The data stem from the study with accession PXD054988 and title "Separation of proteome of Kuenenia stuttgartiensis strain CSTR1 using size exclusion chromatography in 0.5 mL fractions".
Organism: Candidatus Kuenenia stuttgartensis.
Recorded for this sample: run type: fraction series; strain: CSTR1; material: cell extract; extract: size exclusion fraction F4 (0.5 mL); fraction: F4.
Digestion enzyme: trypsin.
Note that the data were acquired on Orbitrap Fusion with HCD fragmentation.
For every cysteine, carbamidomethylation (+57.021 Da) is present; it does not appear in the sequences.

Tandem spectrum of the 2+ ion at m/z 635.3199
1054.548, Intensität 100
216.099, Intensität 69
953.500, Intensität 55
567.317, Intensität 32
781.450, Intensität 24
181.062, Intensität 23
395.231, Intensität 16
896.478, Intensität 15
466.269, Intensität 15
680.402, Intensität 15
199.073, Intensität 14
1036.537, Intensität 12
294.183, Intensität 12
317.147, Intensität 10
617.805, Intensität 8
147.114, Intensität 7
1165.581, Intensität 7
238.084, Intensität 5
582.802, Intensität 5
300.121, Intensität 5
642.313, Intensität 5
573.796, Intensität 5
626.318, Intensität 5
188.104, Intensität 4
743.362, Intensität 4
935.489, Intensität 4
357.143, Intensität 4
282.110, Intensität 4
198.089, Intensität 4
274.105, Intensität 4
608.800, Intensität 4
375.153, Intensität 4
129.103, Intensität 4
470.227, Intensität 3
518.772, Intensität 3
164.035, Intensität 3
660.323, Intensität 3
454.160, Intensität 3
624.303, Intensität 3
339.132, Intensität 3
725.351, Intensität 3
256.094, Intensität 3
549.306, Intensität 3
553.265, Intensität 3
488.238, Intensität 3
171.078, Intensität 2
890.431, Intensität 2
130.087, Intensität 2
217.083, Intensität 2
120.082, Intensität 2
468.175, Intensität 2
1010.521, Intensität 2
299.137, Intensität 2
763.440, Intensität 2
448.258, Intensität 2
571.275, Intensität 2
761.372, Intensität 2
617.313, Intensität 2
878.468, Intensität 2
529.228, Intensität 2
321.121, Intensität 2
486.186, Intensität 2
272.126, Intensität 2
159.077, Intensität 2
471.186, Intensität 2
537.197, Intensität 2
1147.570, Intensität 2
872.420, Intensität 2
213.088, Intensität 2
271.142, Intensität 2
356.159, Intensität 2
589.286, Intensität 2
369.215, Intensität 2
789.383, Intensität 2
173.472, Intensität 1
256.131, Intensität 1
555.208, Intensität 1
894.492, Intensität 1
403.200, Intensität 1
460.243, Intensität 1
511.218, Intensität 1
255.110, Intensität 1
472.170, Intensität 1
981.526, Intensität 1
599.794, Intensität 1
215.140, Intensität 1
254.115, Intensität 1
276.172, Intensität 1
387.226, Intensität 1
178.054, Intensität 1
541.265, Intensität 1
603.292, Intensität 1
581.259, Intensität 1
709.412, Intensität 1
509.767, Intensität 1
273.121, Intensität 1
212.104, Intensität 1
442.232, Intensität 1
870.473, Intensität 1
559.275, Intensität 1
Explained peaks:
147.114 y1 +K
294.183 y2 +F
395.231 y3 +T
466.269 y4 +A
567.317 y5 +T
680.402 y6 +I
781.450 y7 +T
896.478 y8 +D
953.500 y9 +G
1054.548 y10 +T
216.099 b2 +SQ
317.147 b3 +T
129.103 y1-H2O
130.087 y1-NH3
276.172 y2-H2O
448.258 y4-H2O
549.306 y5-H2O
763.440 y7-H2O
878.468 y8-H2O
935.489 y9-H2O
1036.537 y10-H2O
518.772 y10-H2O++
1165.581 y11-NH3
582.802 y11-H2O++
198.089 b2-H2O
199.073 b2-NH3
299.137 b3-H2O
300.121 b3-NH3
356.159 b4-H2O
357.143 b4-NH3
471.186 b5-H2O
472.170 b5-NH3
188.104 a2
626.318 precursor-H2O++
159.077 internal-TG
215.140 internal-TI
217.083 internal-DT
256.094 internal-TGD-H2O
274.105 internal-TGD
375.153 internal-TGDT
387.226 internal-TITA
120.082 imm F
Match: SQTGDTITATFK, 99%
Matched intensity: 76%
Backbone bonds with an ion: 10 of 11
Protein match: S-layer protein (KsCSTR_09970, A0A6G7GLF5)
Residues: 1219-1230
Organism: Kuenenia stuttgartiensis
Observed mass: 1268.625 Da
Cleavage: one end was not made by the enzyme